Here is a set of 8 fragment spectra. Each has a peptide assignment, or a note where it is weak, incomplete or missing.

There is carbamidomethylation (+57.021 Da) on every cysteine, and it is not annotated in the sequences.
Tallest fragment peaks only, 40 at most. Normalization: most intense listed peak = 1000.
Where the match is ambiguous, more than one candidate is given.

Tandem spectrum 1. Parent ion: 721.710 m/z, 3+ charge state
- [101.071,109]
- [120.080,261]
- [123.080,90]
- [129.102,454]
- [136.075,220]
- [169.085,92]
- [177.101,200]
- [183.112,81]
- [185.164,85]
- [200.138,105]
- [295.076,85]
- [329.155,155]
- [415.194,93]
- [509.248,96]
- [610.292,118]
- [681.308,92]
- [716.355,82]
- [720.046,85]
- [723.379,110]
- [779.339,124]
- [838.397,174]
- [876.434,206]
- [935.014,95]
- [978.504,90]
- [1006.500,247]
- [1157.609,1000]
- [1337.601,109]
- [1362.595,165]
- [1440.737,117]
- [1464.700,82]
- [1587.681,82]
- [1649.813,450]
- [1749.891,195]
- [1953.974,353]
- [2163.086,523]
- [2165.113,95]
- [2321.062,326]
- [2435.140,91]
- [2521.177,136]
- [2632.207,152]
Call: M[Oxidation]M[Oxidation]SNGILKVPAINVNDSVTK
ID confidence: 0.60
Other contenders: none
Assignments:
m/z 876.434: y8
m/z 1157.609: y11
m/z 935.014: y18^2
m/z 295.076: b2
m/z 779.339: b7
m/z 1006.500: b9
m/z 129.102: y1-18
m/z 978.504: a9

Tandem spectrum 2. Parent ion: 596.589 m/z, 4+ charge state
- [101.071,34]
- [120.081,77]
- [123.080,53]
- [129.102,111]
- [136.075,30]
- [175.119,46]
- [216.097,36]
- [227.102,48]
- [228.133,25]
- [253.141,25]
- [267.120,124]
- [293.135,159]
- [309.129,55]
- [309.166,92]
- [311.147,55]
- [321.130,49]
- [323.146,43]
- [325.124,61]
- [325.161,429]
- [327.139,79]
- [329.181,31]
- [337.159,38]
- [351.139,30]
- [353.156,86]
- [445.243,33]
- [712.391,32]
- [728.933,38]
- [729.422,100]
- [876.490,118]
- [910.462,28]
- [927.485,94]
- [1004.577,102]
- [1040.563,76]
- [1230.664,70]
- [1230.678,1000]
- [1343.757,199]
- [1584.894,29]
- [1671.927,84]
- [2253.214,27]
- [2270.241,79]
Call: INKEQVSQLLPEKFAEQLIR
ID confidence: 0.99
Other contenders: none
Monoisotopic mass: 2382.3271 Da | Source protein: Deoxynucleoside triphosphate triphosphohydrolase SAMHD1 (Samhd1, Q60710)
Assignments:
m/z 175.119: y1
m/z 729.422: y6
m/z 876.490: y7
m/z 1004.577: y8
m/z 1230.678: y10
m/z 1343.757: y11
m/z 728.933: y12^2
m/z 1584.894: y13
m/z 1671.927: y14
m/z 2270.241: y19
m/z 228.133: b2
m/z 712.391: b6
m/z 927.485: b8
m/z 1040.563: b9
m/z 2253.214: y19-17
m/z 910.462: b8-17
m/z 216.097: internal SQ
m/z 227.102: internal PE
m/z 329.181: internal SQL
m/z 101.071: immonium Q
m/z 120.081: immonium F

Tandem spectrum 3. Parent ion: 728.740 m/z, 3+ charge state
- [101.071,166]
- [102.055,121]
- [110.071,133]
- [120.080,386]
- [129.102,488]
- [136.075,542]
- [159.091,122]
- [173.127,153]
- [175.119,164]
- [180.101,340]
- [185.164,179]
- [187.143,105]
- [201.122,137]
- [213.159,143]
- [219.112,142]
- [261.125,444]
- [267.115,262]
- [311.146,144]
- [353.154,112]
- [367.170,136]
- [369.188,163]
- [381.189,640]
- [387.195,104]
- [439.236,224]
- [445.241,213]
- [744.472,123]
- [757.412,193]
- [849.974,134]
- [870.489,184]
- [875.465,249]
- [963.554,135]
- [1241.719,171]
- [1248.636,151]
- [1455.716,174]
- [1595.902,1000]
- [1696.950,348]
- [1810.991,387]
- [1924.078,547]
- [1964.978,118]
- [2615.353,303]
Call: IM[Oxidation]LNTPEDVQALVSGKLALR
ID confidence: 0.90
Other contenders: none
Monoisotopic mass: 2183.1984 Da
Assignments:
m/z 175.119: y1
m/z 744.472: y7
m/z 1595.902: y15
m/z 1696.950: y16
m/z 1810.991: y17
m/z 1924.078: y18
m/z 261.125: b2
m/z 101.071: immonium Q
m/z 102.055: immonium E

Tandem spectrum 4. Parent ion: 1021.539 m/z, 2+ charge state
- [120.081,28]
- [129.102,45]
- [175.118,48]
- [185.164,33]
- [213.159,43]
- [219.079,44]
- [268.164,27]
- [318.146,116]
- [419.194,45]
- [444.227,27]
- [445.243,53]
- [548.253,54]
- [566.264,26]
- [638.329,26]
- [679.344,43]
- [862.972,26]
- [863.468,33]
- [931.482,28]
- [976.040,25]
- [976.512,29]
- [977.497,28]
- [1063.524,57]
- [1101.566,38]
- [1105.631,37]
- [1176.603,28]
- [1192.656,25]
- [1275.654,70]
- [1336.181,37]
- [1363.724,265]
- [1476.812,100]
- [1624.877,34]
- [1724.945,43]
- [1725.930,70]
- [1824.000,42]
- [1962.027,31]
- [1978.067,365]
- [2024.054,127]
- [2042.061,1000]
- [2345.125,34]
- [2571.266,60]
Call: M[Oxidation]AVTFIGNSTAIQELFKR
ID confidence: 0.90
Other contenders: none
Monoisotopic mass: 2041.0666 Da | Source protein: Tubulin beta chain (TUBB, P07437)
Assignments:
m/z 175.118: y1
m/z 1105.631: y9
m/z 1192.656: y10
m/z 1363.724: y12
m/z 1476.812: y13
m/z 1724.945: y15
m/z 862.972: y15^2
m/z 1824.000: y16
m/z 219.079: b2
m/z 318.146: b3
m/z 419.194: b4
m/z 566.264: b5
m/z 679.344: b6
m/z 548.253: b5-18
m/z 2042.061: p
m/z 120.081: immonium F
m/z 863.468: y15^2 M+1

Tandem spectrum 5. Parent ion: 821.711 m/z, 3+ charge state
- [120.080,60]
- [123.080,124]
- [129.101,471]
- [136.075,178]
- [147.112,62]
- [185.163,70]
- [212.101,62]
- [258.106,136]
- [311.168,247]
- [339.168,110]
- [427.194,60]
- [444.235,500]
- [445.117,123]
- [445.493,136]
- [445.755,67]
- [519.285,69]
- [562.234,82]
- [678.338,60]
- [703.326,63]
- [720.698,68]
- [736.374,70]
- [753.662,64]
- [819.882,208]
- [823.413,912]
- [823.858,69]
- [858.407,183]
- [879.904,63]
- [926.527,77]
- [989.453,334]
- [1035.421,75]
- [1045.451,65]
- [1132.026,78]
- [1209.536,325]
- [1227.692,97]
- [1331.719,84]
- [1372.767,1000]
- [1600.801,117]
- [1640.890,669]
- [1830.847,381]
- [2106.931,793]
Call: EAGVEM[Oxidation]DDEEDLSTPNEKLLGR
ID confidence: 0.90
Other contenders: none
Monoisotopic mass: 2462.1119 Da | Source protein: Aspartate--tRNA ligase, cytoplasmic (Dars1, Q922B2)
Assignments:
m/z 926.527: y8
m/z 1227.692: y11
m/z 736.374: y13^2
m/z 1600.801: y14
m/z 858.407: y15^2
m/z 1830.847: y16
m/z 989.453: y17^2
m/z 2106.931: y18
m/z 1132.026: y20^2
m/z 258.106: b3
m/z 1045.451: y18-17^2
m/z 339.168: b4-18

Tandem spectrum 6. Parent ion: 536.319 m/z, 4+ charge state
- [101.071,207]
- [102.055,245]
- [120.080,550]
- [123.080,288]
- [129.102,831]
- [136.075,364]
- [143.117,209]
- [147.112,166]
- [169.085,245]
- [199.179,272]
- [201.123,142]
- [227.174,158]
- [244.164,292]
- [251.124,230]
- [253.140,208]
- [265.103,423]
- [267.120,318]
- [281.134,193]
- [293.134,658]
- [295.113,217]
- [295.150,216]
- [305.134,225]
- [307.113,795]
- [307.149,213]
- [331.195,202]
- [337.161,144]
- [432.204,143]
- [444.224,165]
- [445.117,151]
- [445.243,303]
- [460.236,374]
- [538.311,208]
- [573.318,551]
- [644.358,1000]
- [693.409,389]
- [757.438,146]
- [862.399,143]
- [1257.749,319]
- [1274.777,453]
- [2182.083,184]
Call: ILKAGGKILTFDQLALESPK
ID confidence: 0.90
Other contenders: none
Monoisotopic mass: 2141.2460 Da | Source protein: Large ribosomal subunit protein eL18 (Rpl18, P35980)
Assignments:
m/z 147.112: y1
m/z 244.164: y2
m/z 331.195: y3
m/z 460.236: y4
m/z 573.318: y5
m/z 644.358: y6
m/z 757.438: y7
m/z 227.174: b2
m/z 1257.749: b12
m/z 693.409: b13^2
m/z 129.102: y1-18
m/z 199.179: a2
m/z 101.071: immonium Q
m/z 102.055: immonium E
m/z 120.080: immonium F

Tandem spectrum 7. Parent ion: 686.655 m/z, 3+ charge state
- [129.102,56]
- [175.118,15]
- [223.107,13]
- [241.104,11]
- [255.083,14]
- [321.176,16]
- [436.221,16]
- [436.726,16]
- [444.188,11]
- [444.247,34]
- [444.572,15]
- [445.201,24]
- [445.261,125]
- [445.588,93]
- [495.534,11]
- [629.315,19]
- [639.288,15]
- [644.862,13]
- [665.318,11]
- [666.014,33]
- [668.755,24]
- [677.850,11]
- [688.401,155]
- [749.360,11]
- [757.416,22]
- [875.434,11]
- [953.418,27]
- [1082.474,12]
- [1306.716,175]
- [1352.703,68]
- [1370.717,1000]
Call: TKSKTEEATEGM[Oxidation]EEAVSSK
ID confidence: 0.90
Other contenders: none
Monoisotopic mass: 2056.9470 Da | Source protein: Nucleolar RNA helicase 2 (Ddx21, Q9JIK5)
Assignments:
m/z 321.176: y3
m/z 749.360: y7
m/z 953.418: y9
m/z 1082.474: y10
m/z 875.434: b8
m/z 129.102: y1-18
m/z 665.318: p-64^3

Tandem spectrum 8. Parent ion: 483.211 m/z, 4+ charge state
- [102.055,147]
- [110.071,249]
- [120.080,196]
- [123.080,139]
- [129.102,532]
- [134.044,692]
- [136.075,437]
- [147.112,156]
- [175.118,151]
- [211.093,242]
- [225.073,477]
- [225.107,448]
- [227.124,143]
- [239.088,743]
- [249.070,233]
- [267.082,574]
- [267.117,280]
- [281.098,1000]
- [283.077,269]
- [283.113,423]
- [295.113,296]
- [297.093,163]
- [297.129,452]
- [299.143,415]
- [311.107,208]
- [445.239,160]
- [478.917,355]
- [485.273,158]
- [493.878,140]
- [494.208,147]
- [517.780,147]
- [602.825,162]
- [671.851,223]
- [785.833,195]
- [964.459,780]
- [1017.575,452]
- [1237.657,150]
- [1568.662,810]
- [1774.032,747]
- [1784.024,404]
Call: DDKHGSYENAVHSGALDD
ID confidence: 0.60
Other contenders: none
Assignments:
m/z 134.044: y1
m/z 249.070: y2
m/z 1568.662: b15
m/z 102.055: immonium E
m/z 110.071: immonium H
m/z 136.075: immonium Y

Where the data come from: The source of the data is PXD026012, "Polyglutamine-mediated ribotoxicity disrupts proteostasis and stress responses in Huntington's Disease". Species listed for the study: Homo sapiens and Mus musculus. Digestion was done with trypsin. Processing: isotope clusters collapsed and converted to charge 1; other peaks left as measured.